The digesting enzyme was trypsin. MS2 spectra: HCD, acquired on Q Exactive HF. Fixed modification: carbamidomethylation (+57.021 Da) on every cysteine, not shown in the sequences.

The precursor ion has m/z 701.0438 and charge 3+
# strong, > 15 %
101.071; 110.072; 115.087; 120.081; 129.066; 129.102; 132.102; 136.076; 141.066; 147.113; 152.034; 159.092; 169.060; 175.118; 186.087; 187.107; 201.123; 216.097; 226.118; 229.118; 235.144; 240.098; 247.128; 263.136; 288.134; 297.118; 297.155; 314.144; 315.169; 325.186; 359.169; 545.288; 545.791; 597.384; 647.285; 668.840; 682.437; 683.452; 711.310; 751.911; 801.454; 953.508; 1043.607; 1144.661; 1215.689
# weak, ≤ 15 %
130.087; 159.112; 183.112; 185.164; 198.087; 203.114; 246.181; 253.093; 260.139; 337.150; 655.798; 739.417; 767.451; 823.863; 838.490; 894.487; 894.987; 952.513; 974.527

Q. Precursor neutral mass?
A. With 1.00728 as the proton mass, (m/z − 1.00728) × 3 = 2100.110 Da.

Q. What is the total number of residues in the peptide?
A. Residues: 19.

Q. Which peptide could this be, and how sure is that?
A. GQQSVVTWATPKLSEDKVK
Assignment confidence: 90%

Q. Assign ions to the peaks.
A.
147.113 y1
246.181 y2
1043.607 y9
1144.661 y10
1215.689 y11
751.911 y13²⁺
801.454 y14²⁺
894.487 y16²⁺
186.087 b2
314.144 b3
129.102 y1-H2O
130.087 y1-NH3
169.060 b2-NH3
297.118 b3-NH3
359.169 internal-TWA
101.071 Imm-Q
159.092 Imm-W
894.987 y16²⁺+i

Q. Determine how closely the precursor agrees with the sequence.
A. theoretical_mz=701.0478; error=-5.7 ppm.